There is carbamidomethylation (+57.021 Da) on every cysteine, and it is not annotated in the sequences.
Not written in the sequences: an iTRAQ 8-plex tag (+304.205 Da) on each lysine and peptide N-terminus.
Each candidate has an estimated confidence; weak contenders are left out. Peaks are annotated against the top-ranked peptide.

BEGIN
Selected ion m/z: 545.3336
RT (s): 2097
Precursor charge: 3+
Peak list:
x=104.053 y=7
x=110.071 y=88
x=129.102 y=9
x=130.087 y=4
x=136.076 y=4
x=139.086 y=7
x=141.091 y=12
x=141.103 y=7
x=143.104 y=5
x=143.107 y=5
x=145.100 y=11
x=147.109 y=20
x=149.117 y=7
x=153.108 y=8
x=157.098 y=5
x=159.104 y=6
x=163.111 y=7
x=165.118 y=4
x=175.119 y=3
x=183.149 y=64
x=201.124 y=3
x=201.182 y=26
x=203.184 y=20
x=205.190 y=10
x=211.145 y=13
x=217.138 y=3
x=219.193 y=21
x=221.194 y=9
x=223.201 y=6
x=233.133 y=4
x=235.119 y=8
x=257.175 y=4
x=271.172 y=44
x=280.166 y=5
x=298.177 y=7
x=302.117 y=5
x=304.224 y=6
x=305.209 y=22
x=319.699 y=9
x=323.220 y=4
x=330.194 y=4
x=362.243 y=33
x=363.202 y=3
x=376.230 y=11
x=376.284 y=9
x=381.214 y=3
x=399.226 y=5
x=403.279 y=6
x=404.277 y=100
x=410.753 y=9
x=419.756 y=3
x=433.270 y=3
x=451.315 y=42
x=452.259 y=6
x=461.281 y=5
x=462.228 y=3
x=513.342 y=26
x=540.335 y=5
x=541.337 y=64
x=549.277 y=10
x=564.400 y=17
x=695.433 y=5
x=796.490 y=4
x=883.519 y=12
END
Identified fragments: y1 451.315; y2 564.400; y3 695.433; y4 796.490; y5 883.519; b1 404.277; b2 541.337; b2(2+) 271.172; b3(2+) 319.699; b5(2+) 419.756; b5-H2O(2+) 410.753; b6-H2O(2+) 461.281; a1 376.284; a2 513.342; PI-CO internal 183.149; IS internal 201.124; PI internal 211.145; HP internal 235.119; PIS-H2O internal 280.166; PIS internal 298.177; imm M 104.053; imm H 110.071; intact tag 305.209
Assignment: VHPISTMIK
Match confidence: 99%
Could also be: none found
Modified residues: only the fixed ones; Elemental formula: C60[13C]14H128N18[15N]2O18S; Theoretical neutral mass: 1632.9847 Da; Precursor mass error: -3.5 ppm; Intensity explained: 63%; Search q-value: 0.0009; Order not fixed by the main ion series: none

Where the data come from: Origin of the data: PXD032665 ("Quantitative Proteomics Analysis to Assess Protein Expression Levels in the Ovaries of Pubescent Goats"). Sample source (organism): Capra hircus. Enzyme: trypsin. For these measurements the instrument was Q Exactive HF.